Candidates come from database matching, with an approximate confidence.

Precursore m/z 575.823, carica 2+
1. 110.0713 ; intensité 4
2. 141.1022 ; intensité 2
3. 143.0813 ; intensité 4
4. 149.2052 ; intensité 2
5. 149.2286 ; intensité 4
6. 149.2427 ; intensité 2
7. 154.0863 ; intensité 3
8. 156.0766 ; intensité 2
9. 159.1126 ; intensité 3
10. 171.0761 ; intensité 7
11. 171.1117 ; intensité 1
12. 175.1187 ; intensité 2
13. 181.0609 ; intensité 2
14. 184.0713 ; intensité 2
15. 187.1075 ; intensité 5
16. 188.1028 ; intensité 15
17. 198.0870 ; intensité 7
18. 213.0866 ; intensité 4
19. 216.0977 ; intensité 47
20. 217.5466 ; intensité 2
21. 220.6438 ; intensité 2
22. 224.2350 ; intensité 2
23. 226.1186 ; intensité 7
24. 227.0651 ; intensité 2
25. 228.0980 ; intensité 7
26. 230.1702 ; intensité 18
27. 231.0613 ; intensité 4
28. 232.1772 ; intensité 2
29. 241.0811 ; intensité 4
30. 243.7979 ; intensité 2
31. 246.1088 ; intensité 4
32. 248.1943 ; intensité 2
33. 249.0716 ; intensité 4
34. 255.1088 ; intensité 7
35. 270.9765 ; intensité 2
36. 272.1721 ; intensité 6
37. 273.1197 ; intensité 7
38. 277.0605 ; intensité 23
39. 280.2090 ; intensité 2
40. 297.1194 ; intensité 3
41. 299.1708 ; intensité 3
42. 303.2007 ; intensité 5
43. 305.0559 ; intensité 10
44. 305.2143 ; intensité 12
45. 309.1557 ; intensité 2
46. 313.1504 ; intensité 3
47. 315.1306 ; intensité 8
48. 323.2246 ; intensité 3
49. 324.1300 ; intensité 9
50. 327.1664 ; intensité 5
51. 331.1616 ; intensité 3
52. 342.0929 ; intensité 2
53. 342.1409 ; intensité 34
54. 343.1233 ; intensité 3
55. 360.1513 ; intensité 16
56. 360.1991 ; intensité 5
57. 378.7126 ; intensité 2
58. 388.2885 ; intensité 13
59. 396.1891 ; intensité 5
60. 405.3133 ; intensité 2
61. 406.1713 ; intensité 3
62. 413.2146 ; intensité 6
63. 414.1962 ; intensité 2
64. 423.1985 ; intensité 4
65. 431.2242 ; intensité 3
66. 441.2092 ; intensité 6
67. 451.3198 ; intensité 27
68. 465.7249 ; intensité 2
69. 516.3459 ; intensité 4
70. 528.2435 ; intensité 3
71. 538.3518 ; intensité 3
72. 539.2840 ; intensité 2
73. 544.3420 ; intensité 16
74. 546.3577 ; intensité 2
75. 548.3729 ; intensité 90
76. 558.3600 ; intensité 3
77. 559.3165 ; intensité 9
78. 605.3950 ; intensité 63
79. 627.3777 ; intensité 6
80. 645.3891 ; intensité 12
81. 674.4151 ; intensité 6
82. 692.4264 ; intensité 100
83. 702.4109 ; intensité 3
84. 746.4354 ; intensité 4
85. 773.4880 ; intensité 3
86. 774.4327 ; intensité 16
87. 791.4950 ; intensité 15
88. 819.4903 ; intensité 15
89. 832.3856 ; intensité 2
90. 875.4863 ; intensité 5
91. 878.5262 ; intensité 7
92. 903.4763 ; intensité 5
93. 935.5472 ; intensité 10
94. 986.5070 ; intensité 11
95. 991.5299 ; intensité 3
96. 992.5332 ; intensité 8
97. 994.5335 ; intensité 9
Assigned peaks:
ion	m/z
y(1) +K[+304.2071]	451.3198
y(2) +P	548.3729
y(3) +G	605.3950
y(4) +S	692.4264
y(5) +V	791.4950
y(6) +S	878.5262
y(7) +G	935.5472
b(2) +NT	216.0977
b(3) +G	273.1197
b(4) +S	360.1513
y(4)-H2O	674.4151
y(5)-H2O	773.4880
b(2)-H2O	198.0870
b(3)-H2O	255.1088
b(4)-H2O	342.1409
b(4)-NH3	343.1233
b(5)-H2O	441.2092
b(6)-H2O	528.2435
a(2)	188.1028
SV-CO internal	159.1126
SV internal	187.1075
TGS-H2O internal	228.0980
TGS internal	246.1088
GSVS internal	331.1616
tag ion	305.2143
Sequence: NTGSVSGPK[+304.2071]
Chance of being right: 99%
Mods: a TMTpro tag on K9 | Elemental formula: C42[13C]7H84N12[15N]2O17 | Calculated mass: 1149.6314 Da | Share of listed intensity explained: 58% | Backbone bonds with an ion: 7 of 8 | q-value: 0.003 | Source protein: Solute carrier family 12 member 1 (Slc12a1, P55014) | Organism: Mus musculus | Neutral mass: 1149.631 Da | Residues the ladder does not order: N1-T2

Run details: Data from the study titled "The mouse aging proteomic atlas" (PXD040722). The sample was sourced from Mus musculus. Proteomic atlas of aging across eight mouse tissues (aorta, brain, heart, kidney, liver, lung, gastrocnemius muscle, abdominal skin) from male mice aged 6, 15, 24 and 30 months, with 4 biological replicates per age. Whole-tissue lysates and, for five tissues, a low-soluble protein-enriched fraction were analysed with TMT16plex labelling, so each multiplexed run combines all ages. Sample conditions: strain: C57BL/6J; genotype: wild type; mixed in run: ages 6, 15, 24 and 30 months. Digested with trypsin. MS instrument: Orbitrap Fusion Lumos.